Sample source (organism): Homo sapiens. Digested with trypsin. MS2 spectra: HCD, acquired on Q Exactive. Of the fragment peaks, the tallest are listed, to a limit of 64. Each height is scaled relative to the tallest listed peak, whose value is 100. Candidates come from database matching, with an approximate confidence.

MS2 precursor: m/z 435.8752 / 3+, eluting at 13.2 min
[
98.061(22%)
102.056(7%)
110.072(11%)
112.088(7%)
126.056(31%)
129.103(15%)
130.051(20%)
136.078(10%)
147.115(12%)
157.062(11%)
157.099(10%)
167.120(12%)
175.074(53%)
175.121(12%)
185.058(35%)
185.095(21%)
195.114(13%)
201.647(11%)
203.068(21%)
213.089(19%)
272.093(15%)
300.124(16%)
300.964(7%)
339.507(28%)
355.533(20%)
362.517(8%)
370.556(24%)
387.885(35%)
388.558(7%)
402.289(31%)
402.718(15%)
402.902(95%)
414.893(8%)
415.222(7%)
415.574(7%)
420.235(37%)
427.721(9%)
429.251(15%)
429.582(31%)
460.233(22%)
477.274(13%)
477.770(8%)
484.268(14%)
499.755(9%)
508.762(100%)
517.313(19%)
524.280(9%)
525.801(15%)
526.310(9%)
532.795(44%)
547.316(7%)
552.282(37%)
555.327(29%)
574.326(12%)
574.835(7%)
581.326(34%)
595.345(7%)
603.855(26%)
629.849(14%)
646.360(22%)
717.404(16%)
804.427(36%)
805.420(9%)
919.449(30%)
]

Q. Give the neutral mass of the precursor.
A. 1304.604 Da, the result of (m/z minus 1.00728) times 3.

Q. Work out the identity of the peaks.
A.
147.115 → y(1) +K
402.289 → y(3) +VR
201.647 → y(3)(2+)
517.313 → y(4) +D
646.360 → y(5) +E
717.404 → y(6) +A
804.427 → y(7) +S
402.718 → y(7)(2+)
919.449 → y(8) +D
460.233 → y(8)(2+)
508.762 → y(9)(2+) +P
339.507 → y(9)(3+)
552.282 → y(10)(2+) +S
203.068 → b(2) +DS
129.103 → y(1)-18
499.755 → y(9)-18(2+)
185.058 → b(2)-18
272.093 → b(3)-18
175.074 → a(2)
300.124 → int(SPD)
102.056 → Imm-E
112.088 → Imm-R-17

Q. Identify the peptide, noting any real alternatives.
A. DSSPDSAEDVRK
Probability: 99%